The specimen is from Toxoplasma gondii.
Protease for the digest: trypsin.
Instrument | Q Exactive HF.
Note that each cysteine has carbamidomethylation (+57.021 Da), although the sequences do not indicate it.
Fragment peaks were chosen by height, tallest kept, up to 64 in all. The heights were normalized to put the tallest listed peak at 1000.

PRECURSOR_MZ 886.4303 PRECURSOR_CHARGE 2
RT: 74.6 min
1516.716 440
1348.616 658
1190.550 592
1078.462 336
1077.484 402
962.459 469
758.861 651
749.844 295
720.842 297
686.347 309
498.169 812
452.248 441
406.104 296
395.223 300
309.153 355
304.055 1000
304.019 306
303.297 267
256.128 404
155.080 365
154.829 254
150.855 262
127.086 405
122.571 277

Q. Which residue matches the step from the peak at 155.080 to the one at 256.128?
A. Taking the difference yields 101.048, in agreement with threonine (T), residue mass 101.048.

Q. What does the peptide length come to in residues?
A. A total of 17 residues.

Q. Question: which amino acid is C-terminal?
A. K = lysine.

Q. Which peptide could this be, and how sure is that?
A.
  GPTPAGTLDFEAYGFTK	0.99

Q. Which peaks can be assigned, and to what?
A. a2 (127.09); b2 (155.08); b3 (256.13); y3 (395.22); y4 (452.25); y6 (686.35); y14-H2O 2+ (749.84); y14 2+ (758.86); y8 (962.46); y9 (1077.48); y10 (1190.55); y12 (1348.62); y14 (1516.72)

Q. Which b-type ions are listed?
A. b2 and b3.

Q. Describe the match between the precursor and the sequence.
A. The computed m/z is 886.4305; the error is therefore -0.2 ppm.

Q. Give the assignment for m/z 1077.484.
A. The signal at m/z 1077.484 corresponds to y9, namely the last 9 residues (DFEAYGFTK), charge 1+.

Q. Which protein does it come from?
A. 2-oxoglutarate dehydrogenase, mitochondrial (TGME49_244200, S8F732), residues 229 to 245.